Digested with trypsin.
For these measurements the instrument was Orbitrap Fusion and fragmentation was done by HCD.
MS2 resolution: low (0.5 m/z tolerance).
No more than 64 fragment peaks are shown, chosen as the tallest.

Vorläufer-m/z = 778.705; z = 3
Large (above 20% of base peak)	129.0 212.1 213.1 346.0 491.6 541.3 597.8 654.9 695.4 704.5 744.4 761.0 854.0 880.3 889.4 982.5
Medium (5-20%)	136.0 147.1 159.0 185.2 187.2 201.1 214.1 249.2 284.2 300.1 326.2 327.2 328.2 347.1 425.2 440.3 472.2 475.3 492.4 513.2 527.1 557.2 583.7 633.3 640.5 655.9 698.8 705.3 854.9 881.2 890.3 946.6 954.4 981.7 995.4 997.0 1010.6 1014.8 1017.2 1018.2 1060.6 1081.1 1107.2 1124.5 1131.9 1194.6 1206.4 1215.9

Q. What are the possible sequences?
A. REEAFPHDVINVLADAPNPDD
Estimated confidence: 99%

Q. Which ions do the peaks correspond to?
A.
| m/z | ion |
|---|---|
| 129.0 | a(1) |
| 249.2 | y(2) |
| 328.2 | y(3)-H2O |
| 346.0 | y(3) |
| 425.2 | b(7)-H2O 2+ |
| 491.6 | b(8) 2+ |
| 541.3 | b(9) 2+ |
| 557.2 | y(5) |
| 597.8 | b(10) 2+ |
| 633.3 | b(5) |
| 654.9 | b(11) 2+ |
| 695.4 | b(12)-H2O 2+ |
| 704.5 | b(12) 2+ |
| 761.0 | b(13) 2+ |
| 854.0 | b(15) 2+ |
| 889.4 | b(16) 2+ |
| 954.4 | a(8) |
| 982.5 | b(8) |
| 995.4 | b(18) 2+ |
| 1194.6 | b(10) |

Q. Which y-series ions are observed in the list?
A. y2, y3 and y5.

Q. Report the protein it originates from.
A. Intracellular hyaluronan-binding protein 4.S (habp4.S, Q6NRY1), residues 351 to 371; it is shared, with other genes numbering 1.

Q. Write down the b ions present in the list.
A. b5, b8, b9, b10, b11, b12, b13, b15, b16 and b18.